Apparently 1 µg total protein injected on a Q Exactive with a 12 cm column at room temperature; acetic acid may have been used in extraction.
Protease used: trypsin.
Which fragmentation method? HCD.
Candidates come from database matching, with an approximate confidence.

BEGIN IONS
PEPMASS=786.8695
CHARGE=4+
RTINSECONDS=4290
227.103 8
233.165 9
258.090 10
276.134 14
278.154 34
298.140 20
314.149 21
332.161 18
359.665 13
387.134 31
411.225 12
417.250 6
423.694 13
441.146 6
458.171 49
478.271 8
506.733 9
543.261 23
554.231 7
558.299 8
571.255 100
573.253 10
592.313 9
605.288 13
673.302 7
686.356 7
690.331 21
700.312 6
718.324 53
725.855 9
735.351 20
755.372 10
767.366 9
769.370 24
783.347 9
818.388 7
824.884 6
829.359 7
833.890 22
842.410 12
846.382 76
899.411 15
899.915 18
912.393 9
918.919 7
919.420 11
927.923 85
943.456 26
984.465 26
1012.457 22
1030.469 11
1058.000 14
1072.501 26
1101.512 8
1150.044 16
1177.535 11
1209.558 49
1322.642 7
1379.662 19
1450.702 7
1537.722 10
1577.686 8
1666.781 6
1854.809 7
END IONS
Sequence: C[Carbamidomethyl]PEALFQPSFLGMESAGIHETSYNSIMK (0.99)
Molecular formula: C138H210N34O44S3 | Error: +2.8 ppm | Bonds covered: 23 of 27 | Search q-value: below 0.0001 | Measured neutral mass: 3143.449 Da
Fragment annotation:
b5: 571.26
y17^2: 927.92
b7: 846.38
b6: 718.32
b4: 458.17
y10: 1209.56
y2: 278.15
b3: 387.13
y18^2: 984.47
y9: 1072.50
y8: 943.46
y14^2: 769.37
a5: 543.26
b9-18: 1012.46
y15^2: 833.89
internal PSF-18: 314.15
y12^2: 690.33
internal PEA: 298.14
y12: 1379.66
y16^2 M+1: 899.92
internal PSF: 332.16
y21^2: 1150.04
y16^2: 899.41
internal FQ: 276.13
y19^2: 1058.00
y10^2: 605.29
y7: 842.41
internal PEAL: 411.23
b9: 1030.47
b10: 1177.54
y17-18^2 M+1: 919.42
y6: 755.37
y14: 1537.72
b2: 258.09
y5: 592.31
y13^2: 725.86
b20^2: 1101.51
internal PE: 227.10
y4: 478.27
y11: 1322.64
y17-18^2: 918.92
internal PEALFQ: 686.36
b7-17: 829.36
a7: 818.39
y13: 1450.70
y15: 1666.78
y15-18^2: 824.88
b6-18: 700.31